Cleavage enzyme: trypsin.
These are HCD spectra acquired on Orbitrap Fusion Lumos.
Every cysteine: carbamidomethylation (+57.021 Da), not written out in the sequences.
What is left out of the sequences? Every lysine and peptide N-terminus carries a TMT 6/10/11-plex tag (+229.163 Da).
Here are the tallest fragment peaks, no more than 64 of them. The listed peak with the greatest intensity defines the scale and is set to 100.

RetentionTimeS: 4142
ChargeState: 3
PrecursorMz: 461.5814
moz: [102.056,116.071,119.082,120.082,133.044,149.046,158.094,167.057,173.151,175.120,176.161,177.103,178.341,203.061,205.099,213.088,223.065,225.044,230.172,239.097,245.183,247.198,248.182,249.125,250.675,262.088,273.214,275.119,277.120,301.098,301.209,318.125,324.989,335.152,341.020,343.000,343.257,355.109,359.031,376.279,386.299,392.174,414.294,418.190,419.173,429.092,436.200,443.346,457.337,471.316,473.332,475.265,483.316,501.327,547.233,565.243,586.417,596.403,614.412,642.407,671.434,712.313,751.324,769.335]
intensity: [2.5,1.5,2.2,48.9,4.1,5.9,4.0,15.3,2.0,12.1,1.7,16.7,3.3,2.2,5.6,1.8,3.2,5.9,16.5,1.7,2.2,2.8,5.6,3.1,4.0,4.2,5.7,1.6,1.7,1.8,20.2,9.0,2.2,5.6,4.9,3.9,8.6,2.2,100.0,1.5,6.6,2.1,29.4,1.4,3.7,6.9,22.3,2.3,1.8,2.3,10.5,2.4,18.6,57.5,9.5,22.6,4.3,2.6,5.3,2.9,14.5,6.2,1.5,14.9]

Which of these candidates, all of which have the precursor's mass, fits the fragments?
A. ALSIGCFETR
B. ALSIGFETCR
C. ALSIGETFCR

B, sequence ALSIGFETCR. The b and y ion matches total 8 for A, 11 for B and 9 for C.

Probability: 0.99
Ions assigned:
- imm E, 102.056
- imm F, 120.082
- imm C(cam), 133.044
- y1-NH3, 158.094
- y1, 175.120
- internal-GF-CO, 177.103
- internal-GF, 205.099
- intact tag, 230.172
- internal-FE-CO, 249.125
- internal-TC, 262.088
- a1, 273.214
- internal-FE, 277.120
- b1, 301.209
- y2-NH3, 318.125
- y2, 335.152
- a2, 386.299
- b2, 414.294
- y3-H2O, 418.190
- y3-NH3, 419.173
- y3, 436.200
- a3, 473.332
- b3-H2O, 483.316
- b3, 501.327
- y4-H2O, 547.233
- y4, 565.243
- a4, 586.417
- b4-H2O, 596.403
- b4, 614.412
- b5, 671.434
- y5, 712.313
- y6-H2O, 751.324
- y6, 769.335